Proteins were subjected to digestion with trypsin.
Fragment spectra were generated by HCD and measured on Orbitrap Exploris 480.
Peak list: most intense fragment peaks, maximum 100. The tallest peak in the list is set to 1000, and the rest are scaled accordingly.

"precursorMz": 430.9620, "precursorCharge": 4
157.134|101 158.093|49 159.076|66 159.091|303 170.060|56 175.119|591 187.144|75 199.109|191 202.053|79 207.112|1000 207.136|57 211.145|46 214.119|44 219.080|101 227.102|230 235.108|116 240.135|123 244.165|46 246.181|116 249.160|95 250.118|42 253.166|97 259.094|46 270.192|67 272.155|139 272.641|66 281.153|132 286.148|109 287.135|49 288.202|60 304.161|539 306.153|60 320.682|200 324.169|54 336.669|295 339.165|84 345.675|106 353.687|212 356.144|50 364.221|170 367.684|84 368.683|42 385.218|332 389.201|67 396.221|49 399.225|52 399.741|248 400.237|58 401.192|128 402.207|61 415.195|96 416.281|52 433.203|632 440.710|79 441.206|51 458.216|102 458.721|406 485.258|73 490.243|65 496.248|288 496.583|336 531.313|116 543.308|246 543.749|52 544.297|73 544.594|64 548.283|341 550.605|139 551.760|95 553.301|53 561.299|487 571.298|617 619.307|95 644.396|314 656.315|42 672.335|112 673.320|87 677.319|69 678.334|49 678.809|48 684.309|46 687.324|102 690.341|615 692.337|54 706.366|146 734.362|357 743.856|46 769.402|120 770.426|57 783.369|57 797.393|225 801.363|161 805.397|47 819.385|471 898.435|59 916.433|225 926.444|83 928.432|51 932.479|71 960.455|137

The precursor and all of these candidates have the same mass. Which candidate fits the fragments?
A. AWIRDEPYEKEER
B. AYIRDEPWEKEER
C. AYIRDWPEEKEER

C: AYIRDWPEEKEER. Matches among the b and y ions: 8 for A, 13 for B and 17 for C.

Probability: 0.99
Identified fragments: 207.112 a2, 433.203 y3, 571.298 int. IRDW, 690.341 y5, 175.119 y1, 304.161 y2, 561.299 y4, 819.385 y6, 458.721 y7²⁺, 548.283 int. YIRD, 496.583 y11³⁺+i, 385.218 int. IRD, 159.091 W immonium, 336.669 y5-H2O²⁺, 496.248 y11³⁺, 227.102 int. PE, 916.433 y7, 199.109 int. PE-CO, 801.363 y6-H2O, 550.605 y12³⁺, 281.153 y4²⁺, 401.192 y6-H2O²⁺, 235.108 b2, 672.335 y5-H2O, 286.148 y2-H2O, 345.675 y5²⁺, 687.324 y10²⁺, 458.216 int. RDW, 415.195 y3-H2O, 551.760 y8²⁺, 673.320 y5-NH3, 270.192 int. IR, 272.641 y4-NH3²⁺, 306.153 y7³⁺, 898.435 y7-H2O, 356.144 int. PEE, 158.093 y1-NH3, 287.135 y2-NH3, 678.809 y10-NH3²⁺, 805.397 b6, 259.094 int. EE